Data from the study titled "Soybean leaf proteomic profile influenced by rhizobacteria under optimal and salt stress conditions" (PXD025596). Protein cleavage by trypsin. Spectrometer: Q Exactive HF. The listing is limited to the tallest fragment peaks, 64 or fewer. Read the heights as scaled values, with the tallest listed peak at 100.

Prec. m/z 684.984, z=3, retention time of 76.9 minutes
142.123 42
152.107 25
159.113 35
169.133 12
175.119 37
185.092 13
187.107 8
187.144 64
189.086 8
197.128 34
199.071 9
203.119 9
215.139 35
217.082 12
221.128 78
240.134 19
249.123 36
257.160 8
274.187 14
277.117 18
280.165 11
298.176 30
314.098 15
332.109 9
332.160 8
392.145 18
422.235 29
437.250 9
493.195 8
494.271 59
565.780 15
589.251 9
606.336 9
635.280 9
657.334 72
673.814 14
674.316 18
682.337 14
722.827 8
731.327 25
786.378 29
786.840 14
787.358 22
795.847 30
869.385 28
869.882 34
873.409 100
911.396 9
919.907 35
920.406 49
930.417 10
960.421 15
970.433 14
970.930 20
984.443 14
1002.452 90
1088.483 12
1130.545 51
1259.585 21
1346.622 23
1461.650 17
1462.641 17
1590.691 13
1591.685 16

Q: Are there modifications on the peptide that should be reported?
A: No, none.

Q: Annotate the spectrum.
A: 175.12: y1 +R, 274.19: y2 +V, 437.25: y3 +Y, 494.27: y4 +G, 657.33: y5 +Y, 786.38: y6 +E, 873.41: y7 +S, 1002.45: y8 +E, 1130.55: y9 +K, 565.78: y9²⁺, 1259.59: y10 +E, 1346.62: y11 +S, 673.81: y11²⁺, 1461.65: y12 +D, 731.33: y12²⁺, 1590.69: y13 +E, 795.85: y13²⁺, 869.39: y14²⁺ +F, 919.91: y15²⁺ +T, 970.43: y16²⁺ +T, 215.14: b2 +LT, 257.16: y2-NH3, 984.44: y8-H2O, 786.84: y13-H2O²⁺, 911.40: y15-NH3²⁺, 197.13: b2-H2O, 298.18: b3-H2O, 187.14: a2, 189.09: internal-SE-CO, 199.07: internal-SE-H2O, 217.08: internal-SE, 221.13: internal-TF-CO, 249.12: internal-TF, 277.12: internal-FE, 314.10: internal-EDS-H2O, 332.11: internal-EDS, 392.15: internal-FED, 493.20: internal-TFED, 674.32: y11²⁺+i, 869.88: y14²⁺+i, 920.41: y15²⁺+i, 970.93: y16²⁺+i, 1462.64: y12+i, 1591.69: y13+i

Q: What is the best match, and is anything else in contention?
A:
  LTTFEDSEKESEYGYVR: high

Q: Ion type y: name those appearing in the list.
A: y1, y2, y3, y4, y5, y6, y7, y8, y9, y10, y11, y12, y13, y14, y15 and y16.

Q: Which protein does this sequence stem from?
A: V-type proton ATPase catalytic subunit A (LOC100814929, I1KG34), residues 9 to 25; the same sequence is also encoded elsewhere (other genes: 2).

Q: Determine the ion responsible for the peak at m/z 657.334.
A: What appears at m/z 657.334 is y5, namely the last 5 residues (YGYVR), charge 1+.

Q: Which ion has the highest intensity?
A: The ion y7 accounts for m/z 873.409: the last 7 residues (SEYGYVR), charge 1+.